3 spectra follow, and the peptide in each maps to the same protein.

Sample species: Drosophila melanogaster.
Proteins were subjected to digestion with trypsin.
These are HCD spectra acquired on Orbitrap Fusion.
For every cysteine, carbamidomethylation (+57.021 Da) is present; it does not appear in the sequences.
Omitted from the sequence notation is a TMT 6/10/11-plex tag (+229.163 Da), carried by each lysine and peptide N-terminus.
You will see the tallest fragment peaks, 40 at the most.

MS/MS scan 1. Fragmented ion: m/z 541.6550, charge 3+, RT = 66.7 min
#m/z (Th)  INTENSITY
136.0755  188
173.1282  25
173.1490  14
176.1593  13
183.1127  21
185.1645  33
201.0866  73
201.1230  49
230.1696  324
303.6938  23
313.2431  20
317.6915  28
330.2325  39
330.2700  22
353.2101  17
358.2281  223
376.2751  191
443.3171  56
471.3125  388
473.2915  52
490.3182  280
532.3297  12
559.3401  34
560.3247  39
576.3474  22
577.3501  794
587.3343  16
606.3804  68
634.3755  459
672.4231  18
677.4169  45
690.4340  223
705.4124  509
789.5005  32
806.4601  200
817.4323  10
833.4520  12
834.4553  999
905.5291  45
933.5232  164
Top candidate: QLYAEVISNK
Reliability: almost certain, 99%
Peaks accounted for:
136.0755	immonium Y
173.1282	int IS-CO
183.1127	int IS-H2O
201.0866	int AE
201.1230	int IS
230.1696	cleaved tag
330.2325	a(1)
358.2281	b(1)
376.2751	y(1)
443.3171	a(2)
471.3125	b(2)
473.2915	y(2)-NH3
490.3182	y(2)
559.3401	y(3)-H2O
560.3247	y(3)-NH3
577.3501	y(3)
606.3804	a(3)
634.3755	b(3)
672.4231	y(4)-H2O
677.4169	a(4)
690.4340	y(4)
705.4124	b(4)
789.5005	y(5)
806.4601	a(5)
817.4323	b(5)-NH3
834.4553	b(5)
905.5291	a(6)
933.5232	b(6)

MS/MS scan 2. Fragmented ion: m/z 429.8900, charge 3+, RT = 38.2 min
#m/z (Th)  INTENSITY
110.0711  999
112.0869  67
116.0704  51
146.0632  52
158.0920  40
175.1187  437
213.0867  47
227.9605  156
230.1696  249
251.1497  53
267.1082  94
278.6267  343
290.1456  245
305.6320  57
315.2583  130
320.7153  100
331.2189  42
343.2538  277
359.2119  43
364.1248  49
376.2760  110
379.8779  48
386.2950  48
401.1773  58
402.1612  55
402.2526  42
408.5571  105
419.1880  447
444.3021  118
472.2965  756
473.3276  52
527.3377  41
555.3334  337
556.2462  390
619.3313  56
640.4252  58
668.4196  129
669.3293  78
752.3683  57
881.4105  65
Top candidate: IEM[Oxidation]LHEDR
Reliability: almost certain, 99%
Peaks accounted for:
110.0711	immonium H
112.0869	immonium R-NH3
158.0920	y(1)-NH3
175.1187	y(1)
230.1696	cleaved tag
251.1497	int LH
267.1082	int HE
278.6267	y(4)++
290.1456	y(2)
315.2583	a(1)
343.2538	b(1)
401.1773	y(3)-H2O
402.1612	y(3)-NH3
408.5571	precursor-CH4SO+++
419.1880	y(3)
444.3021	a(2)
472.2965	b(2)
555.3334	b(3)-CH4SO
556.2462	y(4)
619.3313	b(3)
668.4196	b(4)-CH4SO
669.3293	y(5)
752.3683	y(6)-CH4SO
881.4105	y(7)-CH4SO

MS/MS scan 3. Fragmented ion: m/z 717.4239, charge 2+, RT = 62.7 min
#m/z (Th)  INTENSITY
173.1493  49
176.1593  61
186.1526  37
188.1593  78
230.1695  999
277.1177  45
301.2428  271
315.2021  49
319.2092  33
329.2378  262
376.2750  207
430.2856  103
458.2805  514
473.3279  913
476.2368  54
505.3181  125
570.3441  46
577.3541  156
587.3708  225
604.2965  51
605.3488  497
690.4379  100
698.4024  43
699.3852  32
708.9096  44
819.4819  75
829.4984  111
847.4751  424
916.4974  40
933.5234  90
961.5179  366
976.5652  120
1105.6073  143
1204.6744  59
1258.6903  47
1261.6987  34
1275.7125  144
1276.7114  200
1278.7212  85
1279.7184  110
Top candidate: VEFIENPK
Reliability: almost certain, 99%
Peaks accounted for:
230.1695	cleaved tag
277.1177	int EF
301.2428	a(1)
329.2378	b(1)
376.2750	y(1)
430.2856	a(2)
458.2805	b(2)
473.3279	y(2)
570.3441	y(3)-NH3
577.3541	a(3)
587.3708	y(3)
605.3488	b(3)
698.4024	y(4)-H2O
699.3852	y(4)-NH3
708.9096	precursor-NH3++
819.4819	a(5)
829.4984	y(5)
847.4751	b(5)
933.5234	a(6)
961.5179	b(6)
976.5652	y(6)
1105.6073	y(7)

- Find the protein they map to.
  26S proteasome non-ATPase regulatory subunit 1 (Rpn2, Q9V3P6).

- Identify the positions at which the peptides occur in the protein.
  IEMLHEDR (46-53), VEFIENPK (114-121), QLYAEVISNK (727-736).

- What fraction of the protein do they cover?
  26 out of 1020 residues (3%).